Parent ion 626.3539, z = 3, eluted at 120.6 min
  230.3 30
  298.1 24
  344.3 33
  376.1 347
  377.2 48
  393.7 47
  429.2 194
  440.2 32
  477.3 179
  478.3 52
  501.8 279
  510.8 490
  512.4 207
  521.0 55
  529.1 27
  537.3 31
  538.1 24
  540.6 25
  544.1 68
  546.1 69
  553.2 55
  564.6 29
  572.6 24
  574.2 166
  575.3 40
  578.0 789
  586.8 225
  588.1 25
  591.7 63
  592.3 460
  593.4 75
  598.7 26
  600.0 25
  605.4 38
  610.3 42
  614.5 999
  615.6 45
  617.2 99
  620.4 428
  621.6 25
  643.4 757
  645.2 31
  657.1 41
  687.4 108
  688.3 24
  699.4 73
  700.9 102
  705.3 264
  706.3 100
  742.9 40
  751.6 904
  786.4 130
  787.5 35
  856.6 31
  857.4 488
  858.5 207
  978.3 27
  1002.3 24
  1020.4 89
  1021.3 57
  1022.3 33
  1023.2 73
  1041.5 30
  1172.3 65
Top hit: (tmt)-ISVGAEAPSMIDTK(tmt) (99%)
Mods: a TMT 6/10/11-plex tag on the N-terminus and a TMT 6/10/11-plex tag on K14 | Formula: C76[13C]8H143N17[15N]2O26S | Calculated monoisotopic mass: 1876.0381 Da | Mass error: +0.9 ppm | Matched intensity: 75% | Cleavages seen: 7 of 13 | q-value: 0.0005 | Taxon: Mus musculus | Measured neutral mass: 1876.040 Da
Annotated peaks: 376.1 y(1)+, 377.2 y(1)+ isotope, 429.2 b(7)++, 477.3 y(2)+, 478.3 y(2)+ isotope, 501.8 y(7)-H2O++, 510.8 y(7)++, 512.4 b(9)-H2O++, 546.1 y(8)++, 574.2 y(3)-H2O+, 578.0 b(10)-H2O++, 586.8 b(10)++, 592.3 y(3)+, 593.4 y(3)+ isotope, 620.4 prec-H2O+++, 643.4 b(11)++, 687.4 y(4)-H2O+, 700.9 b(12)++, 705.3 y(4)+, 706.3 y(4)+ isotope, 751.6 b(13)++, 786.4 b(6)+, 787.5 b(6)+ isotope, 857.4 b(7)+, 858.5 b(7)+ isotope, 1020.4 y(7)+, 1021.3 y(7)+ isotope, 1041.5 b(9)+

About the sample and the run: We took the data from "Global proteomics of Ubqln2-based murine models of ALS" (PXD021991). Species listed for the study: Homo sapiens and Mus musculus. Experimental condition: material: hippocampus; tmt channels: Ubqln2 knockout and wild type littermates mixed; method: TMT10-plex SPS-MS3, Orbitrap Fusion; fraction: 7. Proteolysis: trypsin. For these spectra the fragmentation method was CID. Fragments were measured at unit resolution, so match them within 0.5 m/z.